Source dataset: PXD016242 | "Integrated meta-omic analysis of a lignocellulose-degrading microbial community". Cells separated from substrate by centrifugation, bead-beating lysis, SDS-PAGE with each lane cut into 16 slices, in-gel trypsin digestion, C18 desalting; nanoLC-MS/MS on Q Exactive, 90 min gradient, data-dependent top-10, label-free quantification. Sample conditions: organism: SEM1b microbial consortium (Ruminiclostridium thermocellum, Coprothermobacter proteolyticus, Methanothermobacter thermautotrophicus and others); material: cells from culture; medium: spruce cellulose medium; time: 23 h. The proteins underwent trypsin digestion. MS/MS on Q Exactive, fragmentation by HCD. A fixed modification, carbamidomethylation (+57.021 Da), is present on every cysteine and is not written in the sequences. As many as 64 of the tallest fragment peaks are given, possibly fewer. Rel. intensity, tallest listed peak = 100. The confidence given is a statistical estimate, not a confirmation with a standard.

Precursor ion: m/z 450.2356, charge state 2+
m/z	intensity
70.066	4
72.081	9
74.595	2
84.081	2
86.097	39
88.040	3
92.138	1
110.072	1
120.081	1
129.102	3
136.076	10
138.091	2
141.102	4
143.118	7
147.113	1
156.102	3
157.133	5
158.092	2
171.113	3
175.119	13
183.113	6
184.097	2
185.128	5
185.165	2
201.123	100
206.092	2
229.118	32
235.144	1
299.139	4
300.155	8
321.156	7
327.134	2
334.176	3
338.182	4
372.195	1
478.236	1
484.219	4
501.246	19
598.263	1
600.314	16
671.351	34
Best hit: DLAVYYR
Estimated probability: 99%
Modified residues: none; Monoisotopic mass: 898.4549 Da; Matched intensity: 89%; Backbone bonds with an ion: 5 of 6; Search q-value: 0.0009; Species: Acetivibrio thermocellus; Measured neutral mass: 898.457 Da; Order taken from the database: D1-L2
What each peak is: 175.119 y1, 338.182 y2, 501.246 y3, 600.314 y4, 671.351 y5, 229.118 b2, 300.155 b3, 158.092 y1-NH3, 321.156 y2-NH3, 484.219 y3-NH3, 88.040 a1, 201.123 a2, 143.118 internal AV-CO, 157.133 internal LA-CO, 171.113 internal AV, 185.128 internal LA, 299.139 internal YY-CO, 327.134 internal YY, 334.176 internal AVY, 72.081 immonium V, 86.097 immonium L/I, 136.076 immonium Y